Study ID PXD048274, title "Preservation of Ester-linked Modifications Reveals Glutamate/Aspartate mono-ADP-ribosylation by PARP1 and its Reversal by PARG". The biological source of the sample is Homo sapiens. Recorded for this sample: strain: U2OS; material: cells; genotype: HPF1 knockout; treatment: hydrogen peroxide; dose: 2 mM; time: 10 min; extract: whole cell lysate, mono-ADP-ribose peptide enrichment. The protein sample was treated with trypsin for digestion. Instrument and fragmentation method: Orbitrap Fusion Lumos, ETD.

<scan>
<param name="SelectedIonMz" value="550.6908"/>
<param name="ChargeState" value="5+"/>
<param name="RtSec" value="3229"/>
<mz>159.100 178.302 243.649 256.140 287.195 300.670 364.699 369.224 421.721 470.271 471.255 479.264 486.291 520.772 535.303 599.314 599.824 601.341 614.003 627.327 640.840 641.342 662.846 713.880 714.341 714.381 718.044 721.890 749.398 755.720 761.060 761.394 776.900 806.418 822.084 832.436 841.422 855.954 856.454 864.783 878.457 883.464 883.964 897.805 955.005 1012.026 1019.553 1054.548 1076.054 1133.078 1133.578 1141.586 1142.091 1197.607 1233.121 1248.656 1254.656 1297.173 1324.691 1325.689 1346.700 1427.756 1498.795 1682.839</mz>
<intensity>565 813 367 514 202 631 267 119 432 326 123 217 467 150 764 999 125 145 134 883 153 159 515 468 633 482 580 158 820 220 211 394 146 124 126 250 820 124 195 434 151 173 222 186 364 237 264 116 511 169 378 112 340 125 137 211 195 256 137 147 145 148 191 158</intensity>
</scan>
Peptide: THLTEDTPKVNADIEKVNQNQAKR (99%)
Mods: none
Monoisotopic mass: 2748.4155 Da
Matched intensity: 78%
Bonds covered: 18 of 23
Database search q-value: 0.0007
From protein: Sterol-4-alpha-carboxylate 3-dehydrogenase, decarboxylating (NSDHL, Q15738)
Species: Homo sapiens
Matched peaks: z1 at 159.100, z2 at 287.195, z4 at 486.291, z4++ at 243.649, z5++ at 300.670, z6++ at 364.699, z7++ at 421.721, z8++ at 471.255, z9++ at 535.303, z10++ at 599.824, z12++ at 713.880, z13++ at 749.398, z14++ at 806.418, z15++ at 855.954, z19+++ at 718.044, z20+++ at 761.060, z22+++ at 832.436, c2 at 256.140, c3 at 369.224, c4 at 470.271, c5 at 599.314, c6 at 714.341, c9++ at 520.772, c11++ at 627.327, c12 at 1324.691, c12++ at 662.846, c14++ at 776.900, c15++ at 841.422, c17++ at 955.005, c18++ at 1012.026, c19++ at 1076.054, c20++ at 1133.078, c20+++ at 755.720, c22+++ at 822.084, c23+++ at 864.783, z5+H at 601.341, z12+H at 1427.756, z13+H at 1498.795, z12++ isotope at 714.381, z20+++ isotope at 761.394, z15++ isotope at 856.454, c20++ isotope at 1133.578, c12 isotope at 1325.689